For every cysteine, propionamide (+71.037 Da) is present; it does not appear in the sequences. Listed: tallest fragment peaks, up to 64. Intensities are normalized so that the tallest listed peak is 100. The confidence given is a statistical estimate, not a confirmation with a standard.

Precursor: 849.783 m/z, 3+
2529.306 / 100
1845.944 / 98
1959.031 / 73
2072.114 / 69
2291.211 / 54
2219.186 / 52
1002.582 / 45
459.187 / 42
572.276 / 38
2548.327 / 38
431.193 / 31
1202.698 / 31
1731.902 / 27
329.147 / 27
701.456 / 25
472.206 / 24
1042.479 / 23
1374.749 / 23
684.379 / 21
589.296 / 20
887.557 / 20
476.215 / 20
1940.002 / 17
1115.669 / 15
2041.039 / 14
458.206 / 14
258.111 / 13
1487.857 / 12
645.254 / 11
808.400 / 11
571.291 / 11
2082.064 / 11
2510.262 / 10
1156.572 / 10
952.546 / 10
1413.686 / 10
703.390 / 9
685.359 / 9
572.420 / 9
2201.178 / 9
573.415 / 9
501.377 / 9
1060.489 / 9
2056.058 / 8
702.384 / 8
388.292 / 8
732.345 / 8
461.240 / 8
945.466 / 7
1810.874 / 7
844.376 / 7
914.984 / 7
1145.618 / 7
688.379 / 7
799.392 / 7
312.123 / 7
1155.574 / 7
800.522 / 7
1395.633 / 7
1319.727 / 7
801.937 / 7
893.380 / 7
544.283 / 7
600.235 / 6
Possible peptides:
#1 QEAFLLNEDLGDSLDSVEALLKK | 99%
Share of listed intensity explained: 66%; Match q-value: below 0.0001
Marked peaks:
258.111	b2
312.123	b3-NH3
329.147	b3
388.292	y3
458.206	b4-H2O
459.187	b4-NH3
461.240	EAFL internal
472.206	LNED internal
476.215	b4
501.377	y4
571.291	b5-H2O
572.276	b5-NH3
572.420	y5
589.296	b5
684.379	b6-H2O
685.359	b6-NH3
701.456	y6
702.384	b6
799.392	b7-NH3
800.522	y7
801.937	y15++
887.557	y8
945.466	b8
1002.582	y9
1042.479	b9-H2O
1060.489	b9
1115.669	y10
1145.618	y21++
1155.574	b10-H2O
1202.698	y11
1374.749	y13
1731.902	y16
1845.944	y17
1959.031	y18
2072.114	y19
2201.178	y20-H2O
2219.186	y20

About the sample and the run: The sample was prepared from Homo sapiens. The sample: material: cerebral cortex; clinical group: Alzheimer disease; extract: sarkosyl-insoluble fraction. Digest: trypsin. The instrument in this experiment was timsTOF Pro.